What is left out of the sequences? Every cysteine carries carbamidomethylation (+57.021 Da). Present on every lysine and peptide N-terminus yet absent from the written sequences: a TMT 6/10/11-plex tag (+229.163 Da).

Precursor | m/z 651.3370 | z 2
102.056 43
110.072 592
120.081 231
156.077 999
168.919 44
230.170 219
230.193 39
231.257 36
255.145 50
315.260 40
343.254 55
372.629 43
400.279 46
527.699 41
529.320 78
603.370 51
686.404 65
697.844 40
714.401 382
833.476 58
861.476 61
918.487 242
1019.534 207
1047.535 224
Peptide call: LGEGQFGEVH [confident]
Mods: only the fixed ones; Elemental formula: C55[13C]4H89N14[15N]O18; Calculated mass: 1300.6615 Da; Matched intensity: 92%; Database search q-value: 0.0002; Neutral mass: 1300.659 Da; Cleavage: one end was not made by the enzyme; Order taken from the database: G4-Q5
Peak annotations: 156.077: y1; 110.072: imm. H; 714.401: b5; 918.487: b7; 120.081: imm. F; 1047.535: b8; 230.170: intact tag; 1019.534: a8; 529.320: b3; 686.404: a5; 861.476: b6; 833.476: a6; 343.254: b1; 255.145: y2; 400.279: b2; 102.056: imm. E; 315.260: a1

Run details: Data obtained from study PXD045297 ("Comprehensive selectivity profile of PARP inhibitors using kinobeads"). In terms of species, the sample is from Homo sapiens. Recorded for this sample: material: lysate mix of HEK293, K-562, HepG2 cells and placenta; method: kinobeads pull-down, TMT labelled. The digestion used trypsin.